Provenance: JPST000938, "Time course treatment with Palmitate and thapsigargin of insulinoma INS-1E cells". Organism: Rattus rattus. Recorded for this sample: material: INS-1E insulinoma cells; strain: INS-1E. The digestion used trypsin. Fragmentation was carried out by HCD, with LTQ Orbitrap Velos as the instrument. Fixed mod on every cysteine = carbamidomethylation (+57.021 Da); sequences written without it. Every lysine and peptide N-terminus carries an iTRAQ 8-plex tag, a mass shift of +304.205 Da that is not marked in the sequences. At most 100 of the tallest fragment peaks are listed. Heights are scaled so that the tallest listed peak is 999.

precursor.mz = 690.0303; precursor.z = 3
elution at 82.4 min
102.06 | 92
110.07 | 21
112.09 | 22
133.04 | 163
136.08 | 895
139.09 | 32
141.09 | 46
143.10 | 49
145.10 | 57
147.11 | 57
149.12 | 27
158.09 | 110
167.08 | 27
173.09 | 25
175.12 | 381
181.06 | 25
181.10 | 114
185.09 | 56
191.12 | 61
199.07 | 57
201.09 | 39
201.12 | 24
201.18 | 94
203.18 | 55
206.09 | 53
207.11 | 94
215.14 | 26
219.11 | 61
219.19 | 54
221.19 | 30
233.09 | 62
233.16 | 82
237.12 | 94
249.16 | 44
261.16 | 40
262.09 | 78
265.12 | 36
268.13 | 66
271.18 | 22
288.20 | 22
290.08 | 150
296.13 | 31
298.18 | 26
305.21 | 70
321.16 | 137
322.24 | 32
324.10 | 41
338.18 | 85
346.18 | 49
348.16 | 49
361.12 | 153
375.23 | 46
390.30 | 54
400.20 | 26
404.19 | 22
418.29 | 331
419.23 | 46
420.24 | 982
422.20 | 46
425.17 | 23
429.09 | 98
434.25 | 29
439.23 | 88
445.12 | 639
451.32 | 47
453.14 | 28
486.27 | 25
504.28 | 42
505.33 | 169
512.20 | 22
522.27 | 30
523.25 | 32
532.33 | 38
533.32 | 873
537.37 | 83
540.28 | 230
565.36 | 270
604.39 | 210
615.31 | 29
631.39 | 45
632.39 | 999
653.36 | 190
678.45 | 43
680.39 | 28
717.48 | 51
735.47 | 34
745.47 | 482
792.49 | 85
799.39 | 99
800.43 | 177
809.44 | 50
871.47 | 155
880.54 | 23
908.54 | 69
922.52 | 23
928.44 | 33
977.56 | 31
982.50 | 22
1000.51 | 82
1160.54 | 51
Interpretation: DLVLYCEAFLTTYR
Match confidence: 99%
Monoisotopic mass: 2067.0654 Da | Share of listed intensity explained: 68% | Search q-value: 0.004 | Observed mass: 2067.069 Da | Order taken from the database: none
Peak assignments:
632.39 → b3
420.24 → b1
136.08 → Imm-Y
533.32 → b2
745.47 → b4
175.12 → y1
540.28 → y4
604.39 → a3
653.36 → y5
800.43 → y6
505.33 → a2
133.04 → Imm-C(cam)
871.47 → y7
361.12 → internal CEA
290.08 → internal CE
321.16 → y2-NH3
158.09 → y1-NH3
237.12 → internal TY-CO
102.06 → Imm-E
439.23 → y3
338.18 → y2
233.16 → internal FL-CO
1000.51 → y8
262.09 → internal CE-CO
305.21 → tag ion
908.54 → b5
219.11 → internal AF
191.12 → internal AF-CO
1160.54 → y9
717.48 → a4
348.16 → internal EAF
422.20 → y3-NH3
324.10 → internal YC
261.16 → internal FL
201.09 → internal EA
265.12 → internal TY
523.25 → y4-NH3
522.27 → y4-H2O
453.14 → internal YCE
215.14 → internal LT
173.09 → internal EA-CO
880.54 → a5
112.09 → Imm-R-NH3
982.50 → y8-H2O